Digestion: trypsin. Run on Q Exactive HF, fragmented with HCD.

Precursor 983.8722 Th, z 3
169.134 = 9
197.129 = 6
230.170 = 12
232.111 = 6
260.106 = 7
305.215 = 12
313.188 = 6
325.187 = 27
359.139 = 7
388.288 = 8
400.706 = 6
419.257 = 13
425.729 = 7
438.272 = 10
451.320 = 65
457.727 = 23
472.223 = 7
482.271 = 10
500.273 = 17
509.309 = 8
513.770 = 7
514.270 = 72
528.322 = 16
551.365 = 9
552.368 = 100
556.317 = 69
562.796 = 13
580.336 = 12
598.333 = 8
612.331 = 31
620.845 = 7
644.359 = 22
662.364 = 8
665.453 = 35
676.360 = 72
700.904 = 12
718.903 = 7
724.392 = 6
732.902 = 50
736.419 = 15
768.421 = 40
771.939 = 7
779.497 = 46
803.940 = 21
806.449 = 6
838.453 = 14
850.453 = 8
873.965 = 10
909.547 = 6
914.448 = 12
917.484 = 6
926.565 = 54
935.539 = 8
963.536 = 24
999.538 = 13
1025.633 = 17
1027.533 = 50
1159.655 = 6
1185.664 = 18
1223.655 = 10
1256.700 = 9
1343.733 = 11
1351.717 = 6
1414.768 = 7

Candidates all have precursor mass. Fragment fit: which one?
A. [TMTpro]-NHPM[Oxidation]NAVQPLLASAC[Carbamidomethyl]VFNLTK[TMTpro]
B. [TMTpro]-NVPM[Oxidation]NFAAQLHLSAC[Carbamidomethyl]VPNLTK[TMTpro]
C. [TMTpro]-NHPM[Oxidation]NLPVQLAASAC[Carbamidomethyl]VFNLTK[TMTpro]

C: [TMTpro]-NHPM[Oxidation]NLPVQLAASAC[Carbamidomethyl]VFNLTK[TMTpro].

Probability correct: 99%
Annotation:
552.368 → y2
676.360 → b9++
514.270 → b6++
556.317 → b2
451.320 → y1
926.565 → y5
732.902 → b10++
1027.533 → b6
779.497 → y4
768.421 → b11++
665.453 → y3
612.331 → b8++
325.187 → internal-NLP
963.536 → b6-CH4SO
457.727 → b5++
803.940 → b12++
1185.664 → y7
1025.633 → y6
528.322 → a2
838.453 → b13-H2O++
999.538 → a6
562.796 → b7++
419.257 → b1
305.215 → whole tag
914.448 → b5
1343.733 → y9
438.272 → internal-LPVQ
873.965 → b14-H2O++
1223.655 → b8
1256.700 → y8
169.134 → internal-PV-CO
509.309 → internal-PVQLA
850.453 → b5-CH4SO
472.223 → internal-PM[Oxidation]NL
1414.768 → y10
260.106 → internal-C[Carbamidomethyl]V
359.139 → internal-PM[Oxidation]N
197.129 → internal-PV
232.111 → internal-C[Carbamidomethyl]V-CO
1351.717 → b9
400.706 → b4++
313.188 → internal-QLA
724.392 → b10-NH3++
1159.655 → b8-CH4SO